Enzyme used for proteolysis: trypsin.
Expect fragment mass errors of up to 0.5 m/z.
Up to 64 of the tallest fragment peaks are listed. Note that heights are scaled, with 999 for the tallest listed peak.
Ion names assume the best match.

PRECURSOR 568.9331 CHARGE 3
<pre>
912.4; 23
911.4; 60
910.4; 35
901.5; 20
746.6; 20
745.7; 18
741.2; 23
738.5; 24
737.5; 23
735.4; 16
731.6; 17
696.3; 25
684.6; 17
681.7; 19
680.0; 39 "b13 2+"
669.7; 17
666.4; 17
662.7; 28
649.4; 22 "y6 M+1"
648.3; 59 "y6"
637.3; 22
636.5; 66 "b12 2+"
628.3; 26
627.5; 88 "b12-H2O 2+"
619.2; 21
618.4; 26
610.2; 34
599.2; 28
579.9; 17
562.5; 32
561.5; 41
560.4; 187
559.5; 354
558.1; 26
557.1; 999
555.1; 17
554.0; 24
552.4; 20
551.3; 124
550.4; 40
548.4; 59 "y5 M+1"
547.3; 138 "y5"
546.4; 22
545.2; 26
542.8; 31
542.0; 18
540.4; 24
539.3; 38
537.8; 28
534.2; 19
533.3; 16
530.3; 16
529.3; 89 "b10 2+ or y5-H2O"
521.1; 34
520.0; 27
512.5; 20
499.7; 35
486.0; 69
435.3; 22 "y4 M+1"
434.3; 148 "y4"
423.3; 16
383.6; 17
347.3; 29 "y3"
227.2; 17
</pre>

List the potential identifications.
  KSSFSGFNDSTLSDGR (confidence 99%)

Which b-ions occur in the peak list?
b12 and b13.

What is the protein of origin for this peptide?
Plastin-3 (CGI_10020447, K1R2D6), residues 425 to 440 (shared; other genes: 5).

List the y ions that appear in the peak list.
y3, y4, y5 and y6.

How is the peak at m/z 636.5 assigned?
It is b12 2+ at m/z 636.5: the first 12 residues (KSSFSGFNDSTL), charge 2+.